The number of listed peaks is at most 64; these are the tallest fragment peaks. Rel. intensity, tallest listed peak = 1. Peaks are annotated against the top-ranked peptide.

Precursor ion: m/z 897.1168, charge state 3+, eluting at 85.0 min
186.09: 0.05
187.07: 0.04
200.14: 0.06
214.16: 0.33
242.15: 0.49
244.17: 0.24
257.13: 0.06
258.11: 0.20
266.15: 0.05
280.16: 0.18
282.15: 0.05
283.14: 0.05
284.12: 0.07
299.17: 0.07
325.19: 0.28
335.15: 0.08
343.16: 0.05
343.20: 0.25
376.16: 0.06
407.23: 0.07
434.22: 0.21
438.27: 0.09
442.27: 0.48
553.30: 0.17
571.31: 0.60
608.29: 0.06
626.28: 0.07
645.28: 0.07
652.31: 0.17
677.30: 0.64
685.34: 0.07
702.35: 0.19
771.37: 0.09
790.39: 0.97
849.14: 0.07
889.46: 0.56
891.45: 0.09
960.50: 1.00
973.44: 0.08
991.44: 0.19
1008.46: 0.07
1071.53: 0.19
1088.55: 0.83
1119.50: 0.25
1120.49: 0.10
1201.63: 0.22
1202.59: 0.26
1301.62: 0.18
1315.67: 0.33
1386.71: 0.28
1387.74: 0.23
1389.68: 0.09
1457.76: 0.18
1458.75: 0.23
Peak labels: y(2) +C(cam)R 335.15, y(3) +V 434.22, y(5) +NE 677.30, y(6) +I 790.39, y(7) +V 889.46, y(8) +A 960.50, y(9) +Q 1088.55, y(10) +L 1201.63, y(11) +N 1315.67, y(12) +A 1386.71, y(13) +A 1457.76, b(2) +(cam)-IA 242.15, b(3) +T 343.20, b(5) +LD 571.31, b(6) +M 702.35, b(9) +SSD 991.44, b(10) +Q 1119.50, y(9)-NH3 1071.53, b(3)-H2O 325.19, b(4)-H2O 438.27, b(5)-H2O 553.30, b(7)-H2O 771.37, b(9)-H2O 973.44, a(2) 214.16, AN internal 186.09, AAN internal 257.13, ANL internal 299.17, NEV internal 343.16, y(13) iso1 1458.75
First choice: (cam)-IATLDMSSDQIAANLQAVINEVC(cam)R
Confidence: moderate
Not ruled out: n/a
Measured neutral mass: 2688.329 Da

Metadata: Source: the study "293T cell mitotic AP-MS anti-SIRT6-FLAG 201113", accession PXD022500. The sample material stems from Homo sapiens. Sample conditions: strain: HEK293T; material: cells; treatment: paclitaxel (mitotic arrest); time: mitosis; medium: DMEM with 10% fetal bovine serum; extract: anti-FLAG immunoprecipitation, in-gel digest. For digestion, trypsin was used. Note that the data were acquired on Q Exactive HF with HCD fragmentation.